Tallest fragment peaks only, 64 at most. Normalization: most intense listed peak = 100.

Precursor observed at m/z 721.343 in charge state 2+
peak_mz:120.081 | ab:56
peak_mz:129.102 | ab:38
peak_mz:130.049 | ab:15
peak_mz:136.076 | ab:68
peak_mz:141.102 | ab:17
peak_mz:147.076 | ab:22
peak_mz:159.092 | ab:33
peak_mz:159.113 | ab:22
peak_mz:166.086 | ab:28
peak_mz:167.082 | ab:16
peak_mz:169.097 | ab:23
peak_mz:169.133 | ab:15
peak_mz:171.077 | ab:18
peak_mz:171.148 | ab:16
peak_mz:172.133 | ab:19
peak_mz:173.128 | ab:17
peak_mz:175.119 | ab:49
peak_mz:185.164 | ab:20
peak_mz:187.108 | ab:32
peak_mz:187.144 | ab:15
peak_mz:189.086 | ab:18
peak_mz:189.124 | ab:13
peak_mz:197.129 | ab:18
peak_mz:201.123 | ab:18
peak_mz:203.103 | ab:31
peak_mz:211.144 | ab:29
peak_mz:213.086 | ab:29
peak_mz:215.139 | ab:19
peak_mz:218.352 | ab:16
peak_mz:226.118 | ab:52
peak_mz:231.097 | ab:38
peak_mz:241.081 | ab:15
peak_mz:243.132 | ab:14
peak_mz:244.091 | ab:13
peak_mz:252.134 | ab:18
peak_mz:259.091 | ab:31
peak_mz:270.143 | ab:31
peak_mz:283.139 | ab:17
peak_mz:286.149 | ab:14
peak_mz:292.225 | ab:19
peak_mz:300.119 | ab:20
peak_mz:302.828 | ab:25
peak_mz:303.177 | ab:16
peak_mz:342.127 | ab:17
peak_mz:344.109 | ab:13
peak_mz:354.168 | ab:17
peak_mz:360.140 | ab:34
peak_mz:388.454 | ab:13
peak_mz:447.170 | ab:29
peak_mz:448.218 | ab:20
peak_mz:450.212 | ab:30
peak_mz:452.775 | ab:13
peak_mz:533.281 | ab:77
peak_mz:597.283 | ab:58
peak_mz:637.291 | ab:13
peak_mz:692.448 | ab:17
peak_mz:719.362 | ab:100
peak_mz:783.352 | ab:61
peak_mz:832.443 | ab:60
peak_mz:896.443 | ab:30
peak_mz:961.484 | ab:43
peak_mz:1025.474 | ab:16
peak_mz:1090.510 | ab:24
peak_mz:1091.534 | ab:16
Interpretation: VSTEELWFM[Oxidation]QR 0.99
Modifications: oxidation on M9 | Calculated mass: 1440.6708 Da | Intensity explained: 47% | Bond coverage: 8 of 10 | Source protein: Dipeptidyl-peptidase 5 (AFUA_2G09030, P0C959) | Position in protein: 594-604 | Measured neutral mass: 1440.671 Da | Residues whose order the peaks leave open: V1-S2, T3-E4
Identified fragments: F immonium 120.081, W immonium 159.092, a2 159.113, b2-H2O 169.097, y1 175.119, b2 187.108, b3-H2O 270.143, y2-NH3 286.149, y2 303.177, internal TEE-H2O 342.127, internal TEE 360.140, internal STEE 447.170, y3 450.212, y4-CH4SO 533.281, y4 597.283, y5-CH4SO 719.362, y5 783.352, y6-CH4SO 832.443, y6 896.443, y7-CH4SO 961.484, y7 1025.474

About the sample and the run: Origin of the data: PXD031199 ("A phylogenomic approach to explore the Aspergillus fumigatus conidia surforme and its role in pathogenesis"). Trypsin shaving of the conidial surface of four Aspergillus species (A. fumigatus, A. fischeri, A. oerlinghausenensis, A. lentulus) in resting and swollen (4 h germinated) conidia. The aim is to find surface proteins unique to A. fumigatus. Three biological replicates per species. Sample details: material: conidial surface peptides (trypsin shaving); medium: potato dextrose agar. The sample was digested using trypsin. Mass spectrometer used: Q Exactive HF.